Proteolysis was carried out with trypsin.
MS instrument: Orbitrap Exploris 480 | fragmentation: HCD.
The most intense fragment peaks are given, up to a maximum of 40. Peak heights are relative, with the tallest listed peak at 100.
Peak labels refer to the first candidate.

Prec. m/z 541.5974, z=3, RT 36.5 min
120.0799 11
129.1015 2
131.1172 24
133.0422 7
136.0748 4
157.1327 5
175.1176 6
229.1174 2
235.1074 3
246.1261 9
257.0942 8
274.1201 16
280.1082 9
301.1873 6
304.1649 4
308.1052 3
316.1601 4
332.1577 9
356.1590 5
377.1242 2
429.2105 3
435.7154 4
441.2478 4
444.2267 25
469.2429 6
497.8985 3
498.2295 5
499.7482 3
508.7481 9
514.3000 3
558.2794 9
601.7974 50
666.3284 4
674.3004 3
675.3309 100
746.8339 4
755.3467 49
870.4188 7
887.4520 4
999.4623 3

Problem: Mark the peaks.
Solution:
175.1176,y(1)
246.1261,y(3)^2+
887.4520,y(7)
444.2267,y(7)^2+
508.7481,y(8)^2+
558.2794,y(9)^2+
601.7974,y(10)^2+
675.3309,y(11)^2+
755.3467,y(12)^2+
274.1201,b(2)
674.3004,y(5)-NH3
870.4188,y(7)-NH3
435.7154,y(7)-NH3^2+
999.4623,y(8)-NH3
666.3284,y(11)-H2O^2+
746.8339,y(12)-NH3^2+
229.1174,int VE
235.1074,int FS
280.1082,int C[Carbamidomethyl]F-CO
308.1052,int C[Carbamidomethyl]F
120.0799,imm F
133.0422,imm C(cam)

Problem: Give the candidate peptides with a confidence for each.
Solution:
* IC[Carbamidomethyl]FSVEPVAEC[Carbamidomethyl]RR: 99%

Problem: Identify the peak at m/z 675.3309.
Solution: The identity of the m/z 675.3309 peak is y(11)^2+: the last 11 residues (FSVEPVAECRR), charge 2+.

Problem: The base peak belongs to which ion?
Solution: The signal at m/z 675.3309 corresponds to y(11)^2+, namely the last 11 residues (FSVEPVAECRR), charge 2+.

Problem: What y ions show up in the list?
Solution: y1, y3, y7, y8, y9, y10, y11 and y12.

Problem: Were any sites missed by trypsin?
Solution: Cleavage did not occur after R12; the total is 1.